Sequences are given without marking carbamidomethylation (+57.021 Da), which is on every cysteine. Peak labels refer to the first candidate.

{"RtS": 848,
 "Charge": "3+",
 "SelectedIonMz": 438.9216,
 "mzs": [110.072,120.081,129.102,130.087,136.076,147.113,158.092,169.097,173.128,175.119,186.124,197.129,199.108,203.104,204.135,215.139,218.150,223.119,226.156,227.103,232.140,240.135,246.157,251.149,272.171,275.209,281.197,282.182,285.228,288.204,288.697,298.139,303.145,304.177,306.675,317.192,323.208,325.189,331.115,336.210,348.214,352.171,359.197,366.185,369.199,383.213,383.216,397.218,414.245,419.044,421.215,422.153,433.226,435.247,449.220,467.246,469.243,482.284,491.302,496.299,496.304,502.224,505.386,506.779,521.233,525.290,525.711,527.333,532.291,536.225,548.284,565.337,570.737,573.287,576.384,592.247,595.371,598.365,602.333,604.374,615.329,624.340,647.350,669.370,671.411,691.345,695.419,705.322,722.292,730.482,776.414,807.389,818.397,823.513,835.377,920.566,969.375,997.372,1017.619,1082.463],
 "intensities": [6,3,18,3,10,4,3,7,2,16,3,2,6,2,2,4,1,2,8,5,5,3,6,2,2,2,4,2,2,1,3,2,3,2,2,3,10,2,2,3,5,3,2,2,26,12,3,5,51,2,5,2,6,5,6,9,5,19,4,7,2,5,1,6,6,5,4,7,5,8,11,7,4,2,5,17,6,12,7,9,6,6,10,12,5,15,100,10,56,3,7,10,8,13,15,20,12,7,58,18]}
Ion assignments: 695.419 = y7; 1017.619 = y10; 414.245 = y4; 920.566 = y9; 175.119 = y1; 823.513 = y8; 598.365 = y6; 323.208 = internal-PPK; 527.333 = y5; 602.333 = b6-H2O; 169.097 = b2; 246.157 = y2; 397.218 = y4-NH3; 348.214 = y7^2; 317.192 = y3; 158.092 = y1-NH3; 240.135 = internal-PAA; 298.139 = b3; 282.182 = internal-PAL; 359.197 = b7^2
Call: APEPPKPALPAAR [0.99]
Cleavages seen: 11 of 12 | Source protein: GYF domain-containing protein (CHLRE_04g225350v5, A0A2K3DUJ0) | Protein's organism: Chlamydomonas reinhardtii

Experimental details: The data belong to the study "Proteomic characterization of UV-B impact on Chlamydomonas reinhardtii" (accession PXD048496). Species sampled: Chlamydomonas reinhardtii. Experimental condition: material: cells, membrane-enriched pellet; treatment: UV-B; time: 16 h; medium: High Salt Medium. The digest was prepared with trypsin. Acquisition was done on Q Exactive HF.